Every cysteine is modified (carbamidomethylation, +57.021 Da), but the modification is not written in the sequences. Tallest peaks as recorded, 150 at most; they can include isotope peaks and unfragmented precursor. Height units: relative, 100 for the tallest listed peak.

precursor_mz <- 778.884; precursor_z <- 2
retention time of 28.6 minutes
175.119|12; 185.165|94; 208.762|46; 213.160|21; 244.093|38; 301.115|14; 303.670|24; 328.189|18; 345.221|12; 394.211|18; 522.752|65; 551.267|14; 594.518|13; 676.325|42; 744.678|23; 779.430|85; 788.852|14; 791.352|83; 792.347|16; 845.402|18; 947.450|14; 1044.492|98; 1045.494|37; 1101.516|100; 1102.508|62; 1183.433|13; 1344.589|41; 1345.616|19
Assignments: 175.119 y1, 676.325 y6, 791.352 y7, 947.450 y9, 1044.492 y10, 522.752 y10(2+), 1101.516 y11, 551.267 y11(2+), 1344.589 y13, 213.160 b2, 328.189 b3, 185.165 a2, 244.093 internal DQ, 301.115 internal DQG, 1045.494 y10 13C
Top candidate: VIDQGPGVDEATAER, 99%
Formula: C64H105N19O26
Calculated monoisotopic mass: 1555.7478 Da
Share of listed intensity explained: 65%
Cleavages seen: 8 of 14
Stretches of unproven order: V1-I2, G7-V8, E10-E14

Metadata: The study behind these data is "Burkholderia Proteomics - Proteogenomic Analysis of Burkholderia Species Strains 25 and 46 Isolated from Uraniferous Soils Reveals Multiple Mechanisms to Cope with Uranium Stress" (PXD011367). Organism(s): Burkholderia sp. H5.7(2011). Conditions of this sample: strain: SRS-46; genome: SAMN08567954; material: cells; treatment: untreated (no uranium); dose: 0 µM uranium; time: 1 day; medium: 4 M medium with 0.04% yeast extract. Digest: trypsin. The instrument was Q Exactive.